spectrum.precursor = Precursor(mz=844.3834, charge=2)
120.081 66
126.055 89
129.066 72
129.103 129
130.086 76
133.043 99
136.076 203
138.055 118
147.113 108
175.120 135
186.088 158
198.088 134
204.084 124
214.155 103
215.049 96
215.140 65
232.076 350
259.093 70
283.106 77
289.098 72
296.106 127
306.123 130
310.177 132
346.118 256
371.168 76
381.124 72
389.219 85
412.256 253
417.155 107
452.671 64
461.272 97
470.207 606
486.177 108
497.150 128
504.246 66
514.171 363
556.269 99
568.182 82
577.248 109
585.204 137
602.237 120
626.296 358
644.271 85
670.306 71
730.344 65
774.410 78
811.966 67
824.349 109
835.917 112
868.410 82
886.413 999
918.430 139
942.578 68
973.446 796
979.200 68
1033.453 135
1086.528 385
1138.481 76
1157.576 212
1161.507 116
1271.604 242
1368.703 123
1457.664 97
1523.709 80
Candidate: AC[+57.0215]GQNALSPYGVC[+57.0215]YK (confidence 0.99)
Mods: carbamidomethylation on C2 and carbamidomethylation on C13
Molecular formula: C72H110N20O23S2
Calculated mass: 1686.7494 Da
Matched intensity: 61%
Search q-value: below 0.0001
Observed mass: 1686.752 Da
Fragment annotation: 886.413 [y7] | 973.446 [y8] | 470.207 [y3] | 1086.528 [y9] | 514.171 [b5-NH3] | 626.296 [y5] | 232.076 [b2] | 346.118 [internal C[+57.0215]GQ] | 1271.604 [y11] | 1157.576 [y10] | 136.076 [Y immonium] | 186.088 [internal GQ] | 585.204 [b6-NH3] | 310.177 [y2] | 129.103 [y1-H2O] | 204.084 [a2] | 602.237 [b6] | 577.248 [internal PYGVC[+57.0215]] | 147.113 [y1] | 417.155 [b4] | 133.043 [C(cam) immonium] | 130.086 [y1-NH3] | 371.168 [internal GQNA] | 289.098 [b3]

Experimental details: Cleavage enzyme: trypsin. Fragmentation was carried out by HCD.